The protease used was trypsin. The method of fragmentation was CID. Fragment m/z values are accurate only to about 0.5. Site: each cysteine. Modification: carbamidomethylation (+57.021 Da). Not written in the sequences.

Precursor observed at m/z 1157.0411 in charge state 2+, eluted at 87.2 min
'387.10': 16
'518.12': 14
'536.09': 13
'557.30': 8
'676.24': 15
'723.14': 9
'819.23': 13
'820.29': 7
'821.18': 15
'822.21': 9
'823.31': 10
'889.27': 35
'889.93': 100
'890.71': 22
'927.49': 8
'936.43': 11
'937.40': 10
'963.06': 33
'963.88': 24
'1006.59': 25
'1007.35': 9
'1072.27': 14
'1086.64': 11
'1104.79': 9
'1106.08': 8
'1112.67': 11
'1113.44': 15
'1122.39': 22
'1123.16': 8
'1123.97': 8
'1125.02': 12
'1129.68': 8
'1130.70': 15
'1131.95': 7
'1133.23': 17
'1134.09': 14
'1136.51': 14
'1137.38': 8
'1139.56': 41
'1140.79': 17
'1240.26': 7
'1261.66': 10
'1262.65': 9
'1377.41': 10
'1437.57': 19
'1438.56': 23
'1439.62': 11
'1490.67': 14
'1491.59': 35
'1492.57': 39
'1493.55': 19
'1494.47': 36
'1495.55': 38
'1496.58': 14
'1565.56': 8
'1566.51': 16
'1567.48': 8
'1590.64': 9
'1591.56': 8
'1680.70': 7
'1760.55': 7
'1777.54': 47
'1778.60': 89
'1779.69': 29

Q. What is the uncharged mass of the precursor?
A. Using (m/z − 1.00728) × 2, the mass is 2312.068 Da.

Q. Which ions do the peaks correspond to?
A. y5 (676.24); y7 +FI (936.43); y12 (1437.57); y13 +G (1494.47); y14 +A (1565.56); y15 +D (1680.70); y16 +P (1777.54); y16++ (889.27); y17++ +F (963.06); y18++ +S (1006.59); b5 (536.09); b8 +PDA (819.23); b14 (1377.41); y16-NH3 (1760.55); b5-H2O (518.12); b8 13C (820.29); y13 13C (1495.55)

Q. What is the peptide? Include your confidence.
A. GLMSFPDAGPTSTDFIEDWVK
P(correct): 0.98

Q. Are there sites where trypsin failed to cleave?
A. Missed cleavages: none.

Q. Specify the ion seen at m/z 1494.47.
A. The ion y13 gives the peak at m/z 1494.47; it corresponds to the last 13 residues (GPTSTDFIEDWVK), charge 1+.

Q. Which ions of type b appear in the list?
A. b5, b8 and b14.